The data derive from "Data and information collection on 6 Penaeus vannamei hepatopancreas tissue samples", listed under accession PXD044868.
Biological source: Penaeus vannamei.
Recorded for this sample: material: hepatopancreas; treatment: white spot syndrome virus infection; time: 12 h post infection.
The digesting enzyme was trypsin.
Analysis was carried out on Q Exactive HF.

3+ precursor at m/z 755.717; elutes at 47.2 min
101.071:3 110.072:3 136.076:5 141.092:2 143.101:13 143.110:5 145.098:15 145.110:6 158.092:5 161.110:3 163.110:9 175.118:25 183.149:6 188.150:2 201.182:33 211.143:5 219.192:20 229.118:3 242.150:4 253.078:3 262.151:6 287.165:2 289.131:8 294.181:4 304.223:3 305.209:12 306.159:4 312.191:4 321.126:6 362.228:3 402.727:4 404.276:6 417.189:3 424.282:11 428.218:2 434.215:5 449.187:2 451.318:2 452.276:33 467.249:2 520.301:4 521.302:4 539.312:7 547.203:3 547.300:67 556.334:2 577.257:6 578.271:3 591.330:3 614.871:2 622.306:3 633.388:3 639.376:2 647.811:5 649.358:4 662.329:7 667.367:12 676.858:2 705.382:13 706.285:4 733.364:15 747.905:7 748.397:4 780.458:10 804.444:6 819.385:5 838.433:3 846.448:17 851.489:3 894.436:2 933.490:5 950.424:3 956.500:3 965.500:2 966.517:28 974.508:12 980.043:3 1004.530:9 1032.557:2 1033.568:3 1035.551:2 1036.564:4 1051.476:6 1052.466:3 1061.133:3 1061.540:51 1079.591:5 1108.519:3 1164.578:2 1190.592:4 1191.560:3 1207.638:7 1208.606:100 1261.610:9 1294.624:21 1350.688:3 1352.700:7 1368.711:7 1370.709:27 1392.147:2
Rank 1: (+304.21)-GGTANVEAPLTMIEGEESR 90%
From protein: VWFA domain-containing protein (C7M84_015310, A0A423SR26)
Residues: 350-368
Order not shown by the fragments: G2-T3, P9-L10, I13-E14, G15-E17
Labelled peaks: y1-NH3 158.092, y1 175.118, y2 262.151, y5++ 289.131, b1 362.228, b3 520.301, y5 577.257, b4 591.330, y11-H2O++ 622.306, b5 705.382, b6 804.444, y7 819.385, b7 933.490, y8 950.424, b8 1004.530, y9 1051.476, y11 1261.610